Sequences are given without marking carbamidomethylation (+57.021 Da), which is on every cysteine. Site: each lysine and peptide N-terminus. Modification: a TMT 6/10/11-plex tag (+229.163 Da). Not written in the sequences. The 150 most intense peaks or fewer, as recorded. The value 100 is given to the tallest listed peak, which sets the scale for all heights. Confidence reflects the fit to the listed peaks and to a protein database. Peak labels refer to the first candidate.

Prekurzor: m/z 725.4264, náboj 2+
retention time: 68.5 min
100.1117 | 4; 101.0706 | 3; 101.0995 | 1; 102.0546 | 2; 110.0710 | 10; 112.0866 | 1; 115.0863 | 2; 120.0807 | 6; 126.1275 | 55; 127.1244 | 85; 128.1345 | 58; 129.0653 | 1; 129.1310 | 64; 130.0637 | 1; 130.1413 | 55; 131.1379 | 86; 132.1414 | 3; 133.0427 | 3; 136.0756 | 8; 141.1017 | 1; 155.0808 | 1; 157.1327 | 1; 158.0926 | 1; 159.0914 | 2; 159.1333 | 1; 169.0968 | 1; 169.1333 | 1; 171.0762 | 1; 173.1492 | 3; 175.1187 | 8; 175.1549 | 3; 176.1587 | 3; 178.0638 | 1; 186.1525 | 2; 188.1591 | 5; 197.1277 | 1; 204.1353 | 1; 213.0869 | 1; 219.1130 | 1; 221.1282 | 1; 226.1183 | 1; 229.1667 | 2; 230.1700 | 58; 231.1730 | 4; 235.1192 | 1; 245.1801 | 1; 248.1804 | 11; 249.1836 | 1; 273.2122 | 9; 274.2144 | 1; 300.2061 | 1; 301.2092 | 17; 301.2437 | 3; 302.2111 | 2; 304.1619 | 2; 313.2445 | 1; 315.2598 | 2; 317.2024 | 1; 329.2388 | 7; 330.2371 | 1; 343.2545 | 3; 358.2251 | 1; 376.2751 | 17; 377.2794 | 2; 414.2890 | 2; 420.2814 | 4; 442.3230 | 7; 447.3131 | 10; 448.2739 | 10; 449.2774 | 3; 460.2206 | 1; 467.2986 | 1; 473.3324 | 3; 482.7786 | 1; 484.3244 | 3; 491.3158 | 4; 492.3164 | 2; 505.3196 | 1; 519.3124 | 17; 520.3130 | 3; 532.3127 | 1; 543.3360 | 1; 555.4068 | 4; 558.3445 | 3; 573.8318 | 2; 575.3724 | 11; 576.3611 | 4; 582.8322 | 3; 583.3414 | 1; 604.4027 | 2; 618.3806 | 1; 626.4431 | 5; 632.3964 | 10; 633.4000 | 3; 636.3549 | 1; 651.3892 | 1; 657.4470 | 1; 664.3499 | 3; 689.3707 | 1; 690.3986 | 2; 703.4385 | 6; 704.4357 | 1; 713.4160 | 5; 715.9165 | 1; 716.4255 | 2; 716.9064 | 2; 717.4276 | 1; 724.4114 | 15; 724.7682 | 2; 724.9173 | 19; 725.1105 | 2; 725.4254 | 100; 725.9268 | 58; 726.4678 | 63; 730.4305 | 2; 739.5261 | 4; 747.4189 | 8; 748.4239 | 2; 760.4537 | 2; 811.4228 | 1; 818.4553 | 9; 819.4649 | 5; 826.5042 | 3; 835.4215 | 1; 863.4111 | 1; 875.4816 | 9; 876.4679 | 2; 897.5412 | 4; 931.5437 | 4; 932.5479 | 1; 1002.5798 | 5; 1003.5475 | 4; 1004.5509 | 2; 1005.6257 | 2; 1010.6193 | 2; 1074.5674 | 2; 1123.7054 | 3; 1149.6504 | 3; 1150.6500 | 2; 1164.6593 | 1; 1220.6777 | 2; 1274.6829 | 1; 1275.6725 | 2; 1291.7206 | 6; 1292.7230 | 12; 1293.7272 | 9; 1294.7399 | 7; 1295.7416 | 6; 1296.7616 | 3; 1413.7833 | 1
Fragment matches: y1 (376.2751), y2 (447.3131), y3 (575.3724), y4 (690.3986), y5 (747.4189), y6 (818.4553), y7 (931.5437), y8 (1002.5798), y9 (1149.6504), b1 (301.2092), b2 (448.2739), b3 (519.3124), b4 (632.3964), b5 (703.4385), b6 (760.4537), b7 (875.4816), b8 (1003.5475), b9 (1074.5674), y3-NH3 (558.3445), a1 (273.2122), a2 (420.2814), a3 (491.3158), a4 (604.4027), precursor-H2O^2 (716.4255), precursor-NH3^2 (716.9064), precursor^2 (725.4254), imm. Q (101.0706), imm. F (120.0807), whole tag (230.1700), reporter (126.1275), reporter (127.1244), reporter (128.1345), reporter (129.1310), reporter (130.1413), reporter (131.1379), reporter M+1 (132.1414), whole tag M+1 (231.1730), a1 M+1 (274.2144), b1 M+1 (302.2111), y1 M+1 (377.2794), b2 M+1 (449.2774), a3 M+1 (492.3164), b3 M+1 (520.3130), b4 M+1 (633.4000), b5 M+1 (704.4357), precursor^2 M+1 (725.9268), y5 M+1 (748.4239), y6 M+1 (819.4649), y7 M+1 (932.5479), b8 M+1 (1004.5509), y9 M+1 (1150.6500)
Suggested sequence: AFALAGDQAK
Reliability: 99%
Modifications: only the fixed ones | Precursor error: -0.7 ppm | Explained intensity: 71% | Bond coverage: 9 of 9 | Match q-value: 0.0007 | Organism: Bos taurus | Measured neutral mass: 1448.838 Da | Order not fixed by the main ion series: none

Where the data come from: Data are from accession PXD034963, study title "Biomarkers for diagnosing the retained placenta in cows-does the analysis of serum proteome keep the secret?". The sample material stems from Bos taurus. Sample details: material: serum; time: 12-24 h after calving; mixed groups: retained placenta and physiologic puerperium samples plus pooled internal standard. Cleavage enzyme: trypsin. Acquired on Q Exactive.